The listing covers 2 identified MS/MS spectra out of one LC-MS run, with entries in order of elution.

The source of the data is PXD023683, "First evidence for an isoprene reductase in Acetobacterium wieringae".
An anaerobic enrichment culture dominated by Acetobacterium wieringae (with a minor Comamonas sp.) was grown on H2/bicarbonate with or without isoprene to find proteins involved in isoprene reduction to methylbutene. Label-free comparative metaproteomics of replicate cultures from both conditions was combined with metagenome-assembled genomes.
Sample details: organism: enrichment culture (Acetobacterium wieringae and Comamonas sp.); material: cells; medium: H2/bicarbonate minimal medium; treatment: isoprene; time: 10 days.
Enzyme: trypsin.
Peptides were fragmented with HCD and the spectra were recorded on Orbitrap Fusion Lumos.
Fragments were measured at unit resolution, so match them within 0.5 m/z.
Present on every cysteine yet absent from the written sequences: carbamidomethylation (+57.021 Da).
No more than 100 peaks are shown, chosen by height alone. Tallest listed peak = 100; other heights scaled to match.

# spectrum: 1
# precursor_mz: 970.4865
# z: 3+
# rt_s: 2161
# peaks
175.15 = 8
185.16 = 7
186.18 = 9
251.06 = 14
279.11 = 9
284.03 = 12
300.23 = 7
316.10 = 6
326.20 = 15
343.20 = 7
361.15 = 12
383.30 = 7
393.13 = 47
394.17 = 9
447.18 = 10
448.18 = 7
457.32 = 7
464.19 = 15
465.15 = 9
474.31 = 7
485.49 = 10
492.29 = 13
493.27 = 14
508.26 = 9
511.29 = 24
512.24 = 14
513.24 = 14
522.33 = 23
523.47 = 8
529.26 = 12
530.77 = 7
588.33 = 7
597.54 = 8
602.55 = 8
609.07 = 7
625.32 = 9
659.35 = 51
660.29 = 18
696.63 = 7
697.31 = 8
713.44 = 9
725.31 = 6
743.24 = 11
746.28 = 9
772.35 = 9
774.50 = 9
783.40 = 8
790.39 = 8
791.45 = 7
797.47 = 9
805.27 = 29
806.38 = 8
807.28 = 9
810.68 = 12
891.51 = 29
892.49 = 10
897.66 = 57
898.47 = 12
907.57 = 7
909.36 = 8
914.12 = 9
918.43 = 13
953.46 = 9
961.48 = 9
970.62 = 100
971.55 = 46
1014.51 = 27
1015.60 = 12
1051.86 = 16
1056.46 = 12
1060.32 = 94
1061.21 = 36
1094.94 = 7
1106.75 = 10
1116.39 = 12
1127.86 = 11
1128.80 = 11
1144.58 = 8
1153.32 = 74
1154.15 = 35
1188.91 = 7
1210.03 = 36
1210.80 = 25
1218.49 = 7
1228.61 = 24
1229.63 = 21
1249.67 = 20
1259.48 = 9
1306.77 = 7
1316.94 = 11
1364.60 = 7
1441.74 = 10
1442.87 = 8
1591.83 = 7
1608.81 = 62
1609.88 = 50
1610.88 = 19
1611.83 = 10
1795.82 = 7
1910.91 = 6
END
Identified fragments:
mz,ion
175.15,y1
522.33,y4
659.35,y5
790.39,y6
891.51,y7
1249.67,y11
625.32,y11^2
1364.60,y12
1608.81,y14
805.27,y14^2
897.66,y16^2
1060.32,y19^2
1153.32,y21^2
1210.03,y22^2
1259.48,y23^2
279.11,b2
393.13,b3
492.29,b4
772.35,y6-H2O
1591.83,y14-NH3
474.31,b4-H2O
588.33,b5-NH3
251.06,a2
394.17,b3 13C
523.47,y4 13C
660.29,y5 13C
892.49,y7 13C
1609.88,y14 13C
Candidate: MFNVLGEPIDGKPFDTTGVTMHPIHR
Assignment confidence: 0.99
Formula: C130H201N35O37S2
Neutral mass: 2908.438 Da

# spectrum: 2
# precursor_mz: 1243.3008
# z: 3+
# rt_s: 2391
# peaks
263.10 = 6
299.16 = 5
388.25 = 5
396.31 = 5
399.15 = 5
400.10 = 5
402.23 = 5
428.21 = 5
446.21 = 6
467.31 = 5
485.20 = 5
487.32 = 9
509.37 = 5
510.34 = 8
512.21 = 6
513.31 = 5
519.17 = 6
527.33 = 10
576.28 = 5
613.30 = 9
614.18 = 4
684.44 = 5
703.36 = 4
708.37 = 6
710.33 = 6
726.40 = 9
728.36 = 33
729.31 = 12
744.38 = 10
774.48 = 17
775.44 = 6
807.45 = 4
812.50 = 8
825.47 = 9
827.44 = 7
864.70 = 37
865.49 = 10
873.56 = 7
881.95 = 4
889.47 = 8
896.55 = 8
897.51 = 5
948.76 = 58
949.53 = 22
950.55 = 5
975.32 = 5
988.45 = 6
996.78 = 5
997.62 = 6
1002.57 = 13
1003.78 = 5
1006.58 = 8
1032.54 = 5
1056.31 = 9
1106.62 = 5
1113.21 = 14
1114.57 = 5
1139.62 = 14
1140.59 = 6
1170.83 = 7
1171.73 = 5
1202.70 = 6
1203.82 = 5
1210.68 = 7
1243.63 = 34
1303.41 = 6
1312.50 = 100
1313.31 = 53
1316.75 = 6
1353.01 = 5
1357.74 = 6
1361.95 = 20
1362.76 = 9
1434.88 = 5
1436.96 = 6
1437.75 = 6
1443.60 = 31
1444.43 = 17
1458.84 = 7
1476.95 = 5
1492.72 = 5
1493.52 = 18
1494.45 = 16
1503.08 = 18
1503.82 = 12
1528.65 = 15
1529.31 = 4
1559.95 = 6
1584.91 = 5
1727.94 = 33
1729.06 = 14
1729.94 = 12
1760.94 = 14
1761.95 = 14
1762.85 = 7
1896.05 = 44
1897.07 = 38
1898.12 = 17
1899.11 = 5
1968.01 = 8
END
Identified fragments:
mz,ion
402.23,y3
703.36,y6
774.48,y7
889.47,y8
1002.57,y9
1139.62,y10
1210.68,y11
1357.74,y12
1458.84,y13
1559.95,y14
1727.94,y16
864.70,y16^2
1896.05,y18
948.76,y18^2
1113.21,y21^2
1170.83,y22^2
1312.50,y25^2
1361.95,y26^2
1443.60,y27^2
1492.72,y28^2
1528.65,y29^2
446.21,b5
744.38,b8
1006.58,b10
1202.70,b12
1503.82,b15
428.21,b5-H2O
527.33,b6-H2O
726.40,b8-H2O
825.47,b9-H2O
988.45,b10-H2O
775.44,y7 13C
1140.59,y10 13C
1203.82,b12 13C
1729.06,y16 13C
1897.07,y18 13C
Candidate: GSITSVQAVYVPADDLTDPAPATTFAHLDATTVLNR
Assignment confidence: 0.99
Formula: C164H259N43O56
Neutral mass: 3726.881 Da